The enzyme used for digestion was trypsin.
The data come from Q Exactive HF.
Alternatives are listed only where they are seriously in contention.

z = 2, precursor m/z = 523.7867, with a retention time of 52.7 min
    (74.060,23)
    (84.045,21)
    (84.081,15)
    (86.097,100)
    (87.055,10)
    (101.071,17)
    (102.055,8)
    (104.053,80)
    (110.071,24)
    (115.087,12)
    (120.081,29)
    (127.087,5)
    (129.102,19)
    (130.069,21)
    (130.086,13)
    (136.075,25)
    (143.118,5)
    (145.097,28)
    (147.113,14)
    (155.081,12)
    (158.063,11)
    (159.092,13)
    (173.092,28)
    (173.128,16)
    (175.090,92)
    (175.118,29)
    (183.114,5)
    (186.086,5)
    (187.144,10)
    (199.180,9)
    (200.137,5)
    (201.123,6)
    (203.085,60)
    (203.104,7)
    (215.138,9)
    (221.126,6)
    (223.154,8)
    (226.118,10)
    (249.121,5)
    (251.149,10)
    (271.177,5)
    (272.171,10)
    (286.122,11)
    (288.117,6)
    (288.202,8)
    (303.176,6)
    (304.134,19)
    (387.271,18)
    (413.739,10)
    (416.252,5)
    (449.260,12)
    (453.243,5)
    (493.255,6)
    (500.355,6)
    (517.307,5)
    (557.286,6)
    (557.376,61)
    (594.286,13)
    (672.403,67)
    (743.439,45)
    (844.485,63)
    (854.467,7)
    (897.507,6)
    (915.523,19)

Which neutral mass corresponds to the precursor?
With 1.00728 as the proton mass, (m/z − 1.00728) × 2 = 1045.559 Da.

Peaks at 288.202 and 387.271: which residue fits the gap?
The gap amounts to 99.069; the matching residue is valine (V) at residue mass 99.068.

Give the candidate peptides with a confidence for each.
#1 MATADGLVLR (confidence 99%)

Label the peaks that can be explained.
immonium T	74.060
immonium L/I	86.097
immonium M	104.053
internal-AT-CO	145.097
internal-AT-H2O	155.081
internal-AT	173.092
a2	175.090
y1	175.118
b2	203.085
y2-NH3	271.177
b3-H2O	286.122
internal-TAD	288.117
y2	288.202
b3	304.134
y3	387.271
y8-H2O++	413.739
y9-H2O++	449.260
y4	500.355
y5	557.376
y6	672.403
y7	743.439
y8	844.485
y9-H2O	897.507
y9	915.523

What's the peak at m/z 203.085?
That's b2 at m/z 203.085, in other words the first 2 residues (MA), charge 1+.

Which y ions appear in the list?
y1, y2, y3, y4, y5, y6, y7, y8 and y9.